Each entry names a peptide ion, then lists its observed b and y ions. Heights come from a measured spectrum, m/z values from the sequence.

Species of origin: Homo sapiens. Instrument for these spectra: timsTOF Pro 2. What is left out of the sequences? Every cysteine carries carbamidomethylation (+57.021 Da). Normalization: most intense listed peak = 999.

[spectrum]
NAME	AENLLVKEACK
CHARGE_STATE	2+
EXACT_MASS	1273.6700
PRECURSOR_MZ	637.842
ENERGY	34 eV
315.130 (495)[b(3)] 428.214 (376)[b(4)] 507.223 (862)[y(4)] 541.298 (470)[b(5)]
635.318 (999)[y(5)] 734.387 (427)[y(6)] 847.471 (94)[y(7)] 960.555 (914)[y(8)]

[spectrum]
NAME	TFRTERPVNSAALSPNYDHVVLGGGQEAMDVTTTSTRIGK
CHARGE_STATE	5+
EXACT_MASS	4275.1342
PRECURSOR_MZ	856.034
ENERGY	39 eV
317.218 (187)[y(3)] 396.212 (782)[b(6)++] 405.224 (298)[b(3)] 432.251 (253)[y(8)++]
473.319 (290)[y(4)] 482.775 (646)[y(9)++] 532.309 (768)[y(10)++] 551.294 (602)[b(9)++]
574.367 (459)[y(5)] 589.822 (382)[y(11)++] 630.328 (327)[b(11)++] 635.315 (242)[b(5)]
655.343 (371)[y(12)++] 661.399 (628)[y(6)] 665.847 (213)[b(12)++] 690.861 (283)[y(13)++]
722.389 (364)[b(13)++] 762.447 (727)[y(7)] 765.905 (433)[b(14)++] 791.416 (217)[b(6)]
814.431 (272)[b(15)++] 819.412 (180)[y(15)++] 847.923 (536)[y(16)++] 863.495 (742)[y(8)]
871.453 (327)[b(16)++] 876.433 (316)[y(17)++] 904.944 (959)[y(18)++] 952.984 (287)[b(17)++]
961.486 (617)[y(19)++] 964.542 (999)[y(9)] 1010.498 (639)[b(18)++] 1011.020 (496)[y(20)++]
1060.554 (459)[y(21)++] 1063.611 (235)[y(10)] 1079.027 (595)[b(19)++] 1129.084 (422)[y(22)++]
1178.096 (151)[b(21)++] 1178.638 (341)[y(11)] 1186.597 (253)[y(23)++] 1188.612 (217)[b(10)]
1234.638 (283)[b(22)++] 1263.148 (330)[b(23)++] 1309.678 (176)[y(12)] 1380.715 (180)[y(13)]
1509.758 (356)[y(14)]

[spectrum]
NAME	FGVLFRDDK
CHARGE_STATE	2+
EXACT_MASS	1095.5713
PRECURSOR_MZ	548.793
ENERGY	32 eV
205.097 (135)[b(2)] 262.140 (414)[y(2)] 304.166 (543)[b(3)] 417.250 (240)[b(4)]
533.268 (375)[y(4)] 680.336 (543)[y(5)] 720.419 (98)[b(6)] 793.420 (482)[y(6)]
835.446 (810)[b(7)] 892.489 (174)[y(7)] 949.510 (999)[y(8)] 950.473 (250)[b(8)]

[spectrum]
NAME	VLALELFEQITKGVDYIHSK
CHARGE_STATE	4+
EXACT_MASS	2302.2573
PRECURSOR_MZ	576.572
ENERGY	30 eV
213.160 (625)[b(2)] 234.145 (450)[y(2)] 284.197 (324)[b(3)] 371.204 (274)[y(3)]
484.288 (513)[y(4)] 523.785 (454)[y(9)++] 526.324 (459)[b(5)] 574.309 (419)[y(10)++]
630.851 (500)[y(11)++] 639.408 (373)[b(6)] 647.351 (261)[y(5)] 694.880 (446)[y(12)++]
759.402 (310)[y(13)++] 762.378 (472)[y(6)] 832.936 (347)[y(14)++] 889.478 (999)[y(15)++]
915.519 (301)[b(8)] 918.468 (472)[y(8)] 953.999 (630)[y(16)++] 1010.541 (329)[y(17)++]
1046.563 (594)[y(9)] 1260.695 (225)[y(11)]

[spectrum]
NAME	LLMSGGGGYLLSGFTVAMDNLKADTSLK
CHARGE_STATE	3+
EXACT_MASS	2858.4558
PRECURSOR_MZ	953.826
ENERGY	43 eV
227.175 (856)[b(2)] 347.229 (758)[y(3)] 358.216 (366)[b(3)] 445.248 (542)[b(4)]
448.277 (620)[y(4)] 502.269 (797)[b(5)] 552.798 (999)[y(10)++] 559.291 (372)[b(6)]
563.304 (477)[y(5)] 653.837 (522)[y(12)++] 762.436 (490)[y(7)] 827.429 (744)[y(15)++]
836.397 (777)[b(9)] 855.940 (561)[y(16)++] 899.456 (836)[y(17)++] 949.481 (209)[b(10)]
955.998 (993)[y(18)++] 989.563 (359)[y(9)] 1012.540 (849)[y(19)++] 1062.565 (490)[b(11)]
1094.072 (91)[y(20)++] 1104.589 (548)[y(10)] 1149.597 (359)[b(12)] 1151.093 (581)[y(22)++]
1179.604 (868)[y(23)++] 1206.619 (294)[b(13)] 1208.115 (450)[y(24)++] 1235.630 (496)[y(11)]
1251.631 (692)[y(25)++] 1306.667 (261)[y(12)] 1317.151 (627)[y(26)++] 1506.783 (673)[y(14)]